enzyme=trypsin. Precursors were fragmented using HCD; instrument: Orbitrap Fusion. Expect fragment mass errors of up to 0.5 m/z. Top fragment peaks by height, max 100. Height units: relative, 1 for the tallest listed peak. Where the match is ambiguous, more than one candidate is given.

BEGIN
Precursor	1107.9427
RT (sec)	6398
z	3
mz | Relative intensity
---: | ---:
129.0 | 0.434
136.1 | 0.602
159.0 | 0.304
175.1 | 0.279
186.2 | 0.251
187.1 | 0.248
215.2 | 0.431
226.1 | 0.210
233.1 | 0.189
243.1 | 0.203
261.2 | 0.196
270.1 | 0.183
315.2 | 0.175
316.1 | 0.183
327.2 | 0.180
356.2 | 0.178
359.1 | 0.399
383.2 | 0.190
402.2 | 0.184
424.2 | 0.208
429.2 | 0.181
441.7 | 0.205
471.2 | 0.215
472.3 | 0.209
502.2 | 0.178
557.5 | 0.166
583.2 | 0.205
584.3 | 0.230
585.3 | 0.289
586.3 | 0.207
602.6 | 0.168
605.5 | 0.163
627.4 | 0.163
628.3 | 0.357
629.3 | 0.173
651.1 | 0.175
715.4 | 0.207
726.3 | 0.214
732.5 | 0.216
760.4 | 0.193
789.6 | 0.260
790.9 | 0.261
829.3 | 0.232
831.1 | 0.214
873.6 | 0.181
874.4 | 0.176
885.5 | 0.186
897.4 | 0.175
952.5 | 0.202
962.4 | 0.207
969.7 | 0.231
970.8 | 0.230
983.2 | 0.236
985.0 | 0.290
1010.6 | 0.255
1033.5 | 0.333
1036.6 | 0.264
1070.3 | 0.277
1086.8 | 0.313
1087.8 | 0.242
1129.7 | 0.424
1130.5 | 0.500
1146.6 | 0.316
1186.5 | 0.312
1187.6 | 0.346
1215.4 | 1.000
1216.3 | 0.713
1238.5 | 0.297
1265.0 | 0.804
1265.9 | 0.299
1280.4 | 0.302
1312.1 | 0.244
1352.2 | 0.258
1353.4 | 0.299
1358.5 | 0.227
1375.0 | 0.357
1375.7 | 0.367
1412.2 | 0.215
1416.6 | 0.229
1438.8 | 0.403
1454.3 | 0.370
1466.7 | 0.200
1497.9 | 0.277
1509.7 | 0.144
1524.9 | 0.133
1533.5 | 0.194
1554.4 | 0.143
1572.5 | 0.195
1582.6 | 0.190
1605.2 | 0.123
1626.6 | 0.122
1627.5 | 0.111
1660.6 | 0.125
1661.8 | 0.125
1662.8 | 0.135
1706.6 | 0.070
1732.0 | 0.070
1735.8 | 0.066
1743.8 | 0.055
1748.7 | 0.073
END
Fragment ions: none made
Putative IDs: no reliable match